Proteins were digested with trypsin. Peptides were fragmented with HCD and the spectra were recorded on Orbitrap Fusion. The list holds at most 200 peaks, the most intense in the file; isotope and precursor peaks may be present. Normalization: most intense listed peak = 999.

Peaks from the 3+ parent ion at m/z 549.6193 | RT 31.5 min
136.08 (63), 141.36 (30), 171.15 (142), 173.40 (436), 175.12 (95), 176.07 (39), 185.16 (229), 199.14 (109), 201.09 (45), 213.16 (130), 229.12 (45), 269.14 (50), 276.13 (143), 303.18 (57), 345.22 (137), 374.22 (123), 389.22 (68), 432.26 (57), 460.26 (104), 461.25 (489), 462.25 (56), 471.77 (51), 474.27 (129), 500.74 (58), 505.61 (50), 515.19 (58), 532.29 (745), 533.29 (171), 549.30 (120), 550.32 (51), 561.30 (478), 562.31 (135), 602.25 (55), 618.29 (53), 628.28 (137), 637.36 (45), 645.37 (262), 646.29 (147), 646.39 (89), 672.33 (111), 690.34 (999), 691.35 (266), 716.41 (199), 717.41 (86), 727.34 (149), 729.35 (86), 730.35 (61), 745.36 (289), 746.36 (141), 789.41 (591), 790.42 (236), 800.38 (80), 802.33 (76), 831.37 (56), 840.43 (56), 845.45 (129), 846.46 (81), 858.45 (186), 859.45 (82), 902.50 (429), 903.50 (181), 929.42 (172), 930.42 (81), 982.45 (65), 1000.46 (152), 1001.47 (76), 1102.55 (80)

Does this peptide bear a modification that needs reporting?
Yes. Modification entry: carbamidomethylation on C5.

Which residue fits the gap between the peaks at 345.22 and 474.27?
A gap of 129.05 fits glutamate (E), residue mass 129.04.

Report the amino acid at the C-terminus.
R (arginine).

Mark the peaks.
y1 +R: 175.12
y3 +VA: 345.22
y4 +E: 474.27
y5 +S: 561.30
y6 +E: 690.34
y7 +V: 789.41
y8 +L: 902.50
b2 +IV: 213.16
b6: 646.29
b7 +V: 745.36
b8 +L: 858.45
y4-17^2: 229.12
y6-18: 672.33
b6-18: 628.28
b7-18: 727.34
b8-18: 840.43
a2: 185.16
a6: 618.29
y5 iso1: 562.31
y6 iso1: 691.35
b7 iso1: 746.36
y7 iso1: 790.42
b8 iso1: 859.45
y8 iso1: 903.50

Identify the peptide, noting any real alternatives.
IVADC[Carbamidomethyl]SVLVESEVAR
Confidence in the match: 0.99

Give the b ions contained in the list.
b2, b6, b7 and b8.

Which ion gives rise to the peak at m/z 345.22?
The ion y3 accounts for m/z 345.22: the last 3 residues (VAR), charge 1+.

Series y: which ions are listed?
y1, y3, y4, y5, y6, y7 and y8.

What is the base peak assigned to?
m/z 690.34: y6, the last 6 residues (ESEVAR), charge 1+.